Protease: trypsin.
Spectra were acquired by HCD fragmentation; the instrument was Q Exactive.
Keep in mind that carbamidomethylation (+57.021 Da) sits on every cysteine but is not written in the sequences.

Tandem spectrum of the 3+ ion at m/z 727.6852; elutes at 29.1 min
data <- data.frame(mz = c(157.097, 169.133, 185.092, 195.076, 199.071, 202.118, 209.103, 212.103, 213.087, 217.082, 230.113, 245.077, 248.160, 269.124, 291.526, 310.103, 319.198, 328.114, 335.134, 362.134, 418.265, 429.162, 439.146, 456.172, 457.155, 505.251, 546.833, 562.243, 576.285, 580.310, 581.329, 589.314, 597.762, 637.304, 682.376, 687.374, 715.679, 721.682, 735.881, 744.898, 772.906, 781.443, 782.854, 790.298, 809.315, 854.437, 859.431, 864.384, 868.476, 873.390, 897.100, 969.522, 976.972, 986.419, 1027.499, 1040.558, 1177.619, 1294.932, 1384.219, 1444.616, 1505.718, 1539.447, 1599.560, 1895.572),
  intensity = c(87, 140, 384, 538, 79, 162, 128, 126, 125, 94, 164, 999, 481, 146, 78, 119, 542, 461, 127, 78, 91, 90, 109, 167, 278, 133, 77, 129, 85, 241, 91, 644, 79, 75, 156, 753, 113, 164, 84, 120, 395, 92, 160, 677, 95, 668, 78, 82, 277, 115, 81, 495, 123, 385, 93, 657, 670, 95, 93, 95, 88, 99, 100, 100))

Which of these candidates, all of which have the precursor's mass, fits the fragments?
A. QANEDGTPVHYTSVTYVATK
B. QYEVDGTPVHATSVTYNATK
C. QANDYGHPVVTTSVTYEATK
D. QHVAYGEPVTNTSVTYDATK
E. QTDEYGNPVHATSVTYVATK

QTDEYGNPVHATSVTYVATK, choice E. Matched b and y ions per candidate: 8 for A, 2 for B, 2 for C, 2 for D and 15 for E.

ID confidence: 99%
Peak labels:
m/z 245.08: internal DE
m/z 687.37: y13²⁺
m/z 790.30: b7-H2O
m/z 1177.62: y11
m/z 854.44: y16²⁺
m/z 1040.56: y10
m/z 589.31: y11²⁺
m/z 319.20: y3
m/z 969.52: y9
m/z 248.16: y2
m/z 328.11: b3-NH3
m/z 772.91: y15²⁺
m/z 986.42: b9-H2O
m/z 457.16: b4-NH3
m/z 868.48: y8
m/z 580.31: y11-H2O²⁺
m/z 456.17: b4-H2O
m/z 721.68: precursor-H2O³⁺
m/z 230.11: b2
m/z 202.12: a2
m/z 682.38: y6
m/z 269.12: internal GNP
m/z 562.24: b10-H2O²⁺
m/z 209.10: internal HA
m/z 335.13: internal YGN
m/z 212.10: b2-H2O
m/z 213.09: b2-NH3
m/z 873.39: b16-H2O²⁺
m/z 217.08: internal TD
m/z 781.44: y7
m/z 581.33: y5
m/z 418.27: y4
m/z 735.88: y14-NH3²⁺
m/z 199.07: internal TD-H2O
m/z 597.76: b11-H2O²⁺